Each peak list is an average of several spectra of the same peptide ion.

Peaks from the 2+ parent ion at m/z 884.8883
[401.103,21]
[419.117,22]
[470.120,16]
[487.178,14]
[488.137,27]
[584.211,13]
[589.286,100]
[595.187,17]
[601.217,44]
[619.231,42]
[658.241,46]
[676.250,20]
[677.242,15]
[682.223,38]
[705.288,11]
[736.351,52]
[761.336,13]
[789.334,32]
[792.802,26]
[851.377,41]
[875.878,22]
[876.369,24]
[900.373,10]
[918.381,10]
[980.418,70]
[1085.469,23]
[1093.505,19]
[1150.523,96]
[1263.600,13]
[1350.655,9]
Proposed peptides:
* EC[Carbamidomethyl]ESLGLEDFPTSER (confident)
Chemical formula: C73H113N19O30S; Protein's organism: Zea mays; Order not fixed by the main ion series: E1-E3, P11-R15
Peak labels:
* 401.103 = b3-H2O
* 419.117 = b3
* 488.137 = b4-H2O
* 589.286 = y5
* 601.217 = b5-H2O
* 619.231 = b5
* 658.241 = b6-H2O
* 676.250 = b6
* 677.242 = b6 iso1
* 736.351 = y6
* 761.336 = a7
* 789.334 = b7
* 851.377 = y7
* 875.878 = prec-H2O++
* 876.369 = prec-NH3++
* 918.381 = b8
* 980.418 = y8
* 1093.505 = y9
* 1150.523 = y10
* 1263.600 = y11

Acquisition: This sample is of Zea mays origin. Fragmentation used: CID.